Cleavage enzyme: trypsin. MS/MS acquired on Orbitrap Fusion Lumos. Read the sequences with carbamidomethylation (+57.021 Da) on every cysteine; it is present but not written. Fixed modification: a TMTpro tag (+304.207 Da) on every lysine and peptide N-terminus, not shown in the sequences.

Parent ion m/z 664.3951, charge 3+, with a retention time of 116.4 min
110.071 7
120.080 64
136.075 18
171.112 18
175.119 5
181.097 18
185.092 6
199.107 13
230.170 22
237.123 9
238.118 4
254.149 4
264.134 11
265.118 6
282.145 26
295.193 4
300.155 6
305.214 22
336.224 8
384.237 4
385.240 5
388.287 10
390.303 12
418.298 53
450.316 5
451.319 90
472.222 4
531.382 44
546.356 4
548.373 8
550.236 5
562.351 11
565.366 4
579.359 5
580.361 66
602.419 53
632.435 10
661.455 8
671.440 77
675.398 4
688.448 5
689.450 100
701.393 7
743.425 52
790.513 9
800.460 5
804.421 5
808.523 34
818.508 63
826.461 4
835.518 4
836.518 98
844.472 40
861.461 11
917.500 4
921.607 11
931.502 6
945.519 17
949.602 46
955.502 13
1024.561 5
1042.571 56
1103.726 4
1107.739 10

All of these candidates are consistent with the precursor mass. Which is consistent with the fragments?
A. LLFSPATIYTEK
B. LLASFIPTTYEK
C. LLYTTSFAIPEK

B

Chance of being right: 0.99
Assignments: 120.08 Imm-F; 136.08 Imm-Y; 171.11 internal-PT-CO; 181.10 internal-PT-H2O; 199.11 internal-PT; 237.12 internal-TY-CO; 265.12 internal-TY; 282.15 internal-PTT-H2O; 300.16 internal-PTT; 305.21 whole tag; 390.30 a1; 418.30 b1; 451.32 y1; 531.38 b2; 562.35 y2-H2O; 580.36 y2; 602.42 b3; 661.46 a4; 671.44 b4-H2O; 689.45 b4; 743.43 y3; 808.52 a5; 818.51 b5-H2O; 826.46 y4-H2O; 836.52 b5; 844.47 y4; 921.61 a6; 945.52 y5; 949.60 b6; 1024.56 y6-H2O; 1042.57 y6